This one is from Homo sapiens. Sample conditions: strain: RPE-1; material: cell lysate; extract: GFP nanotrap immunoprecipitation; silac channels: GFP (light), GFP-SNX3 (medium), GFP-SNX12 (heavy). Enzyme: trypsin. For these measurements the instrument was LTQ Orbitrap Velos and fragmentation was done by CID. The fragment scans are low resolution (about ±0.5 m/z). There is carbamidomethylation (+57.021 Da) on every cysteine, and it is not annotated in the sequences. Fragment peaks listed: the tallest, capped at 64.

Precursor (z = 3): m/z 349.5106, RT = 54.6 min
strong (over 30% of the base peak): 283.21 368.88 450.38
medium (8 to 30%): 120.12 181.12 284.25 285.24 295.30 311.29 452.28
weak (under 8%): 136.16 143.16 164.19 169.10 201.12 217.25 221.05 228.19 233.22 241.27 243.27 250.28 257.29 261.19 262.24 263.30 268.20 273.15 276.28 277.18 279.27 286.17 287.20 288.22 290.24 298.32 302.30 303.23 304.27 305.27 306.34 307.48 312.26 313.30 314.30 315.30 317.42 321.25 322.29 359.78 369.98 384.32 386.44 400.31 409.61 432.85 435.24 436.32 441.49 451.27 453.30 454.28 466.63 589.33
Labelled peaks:
  181.12 y1 +R(+6)
  452.28 y4 +DGV
  589.33 y5 +H
  295.30 y5(2+)
  368.88 y6(2+) +F
  450.38 y7(2+) +Y
  311.29 b2 +FY
  283.21 a2
  120.12 immonium F
  136.16 immonium Y
  453.30 y4 13C
Shortlist:
  FYFHDGVR(+6) | high, 99%
Precursor error: +2.2 ppm
Intensity explained: 62%
Cleavages seen: 5 of 7
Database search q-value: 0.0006
Organism: Homo sapiens
Neutral mass: 1045.510 Da
Order taken from the database: D5-V7